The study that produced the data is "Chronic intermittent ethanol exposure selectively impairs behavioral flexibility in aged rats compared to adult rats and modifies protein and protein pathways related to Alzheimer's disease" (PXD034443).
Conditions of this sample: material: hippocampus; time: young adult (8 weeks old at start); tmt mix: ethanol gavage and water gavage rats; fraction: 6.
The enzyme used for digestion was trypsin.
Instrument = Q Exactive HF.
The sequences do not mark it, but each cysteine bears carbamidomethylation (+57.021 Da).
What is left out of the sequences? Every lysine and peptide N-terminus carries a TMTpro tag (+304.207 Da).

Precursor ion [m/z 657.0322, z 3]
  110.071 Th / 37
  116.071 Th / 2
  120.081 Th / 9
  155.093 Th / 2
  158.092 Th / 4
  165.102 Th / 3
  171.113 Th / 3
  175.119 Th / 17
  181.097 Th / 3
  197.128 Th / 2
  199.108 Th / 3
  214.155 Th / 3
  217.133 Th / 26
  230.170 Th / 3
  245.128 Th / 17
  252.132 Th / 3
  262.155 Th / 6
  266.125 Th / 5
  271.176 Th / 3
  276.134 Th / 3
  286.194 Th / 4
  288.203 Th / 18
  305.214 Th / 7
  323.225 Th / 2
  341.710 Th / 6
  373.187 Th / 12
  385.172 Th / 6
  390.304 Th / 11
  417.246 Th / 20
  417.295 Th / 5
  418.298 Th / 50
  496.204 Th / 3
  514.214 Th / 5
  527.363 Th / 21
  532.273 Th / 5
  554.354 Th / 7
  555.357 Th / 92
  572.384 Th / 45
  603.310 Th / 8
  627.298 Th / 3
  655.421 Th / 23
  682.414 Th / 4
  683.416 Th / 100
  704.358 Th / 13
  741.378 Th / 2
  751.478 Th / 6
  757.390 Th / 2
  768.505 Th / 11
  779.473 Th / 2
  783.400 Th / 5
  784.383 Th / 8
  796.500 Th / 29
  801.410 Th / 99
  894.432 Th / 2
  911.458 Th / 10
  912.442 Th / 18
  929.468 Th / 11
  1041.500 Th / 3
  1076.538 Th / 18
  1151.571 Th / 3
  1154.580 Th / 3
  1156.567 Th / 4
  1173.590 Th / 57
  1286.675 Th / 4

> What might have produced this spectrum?
LHQLPFQPTADELR [very high]

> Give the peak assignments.
b3 = 683.416; y7 = 801.410; b2 = 555.357; y10 = 1173.590; b1 = 418.298; imm H = 110.071; b4 = 796.500; int(PF-CO) = 217.133; a3 = 655.421; a2 = 527.363; y3 = 417.246; y8-NH3 = 912.442; y9 = 1076.538; y2 = 288.203; int(PF) = 245.128; y1 = 175.119; y6 = 704.358; int(PFQ) = 373.187; a4 = 768.505; y8 = 929.468; a1 = 390.304; y8-H2O = 911.458; imm F = 120.081; y7-NH3 = 784.383; y5 = 603.310; tag ion = 305.214; int(PTAD) = 385.172; y7-H2O = 783.400; int(HQ) = 266.125; y4 = 532.273; int(PTADE) = 514.214; y10-NH3 = 1156.567; y11 = 1286.675; y1-NH3 = 158.092; int(FQ) = 276.134; y2-NH3 = 271.176; int(PT-H2O) = 181.097; int(PT) = 199.108; int(PTADEL) = 627.298; int(PT-CO) = 171.113; b4-NH3 = 779.473

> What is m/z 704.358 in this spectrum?
The annotation at m/z 704.358 is y6, which stands for the last 6 residues (TADELR), charge 1+.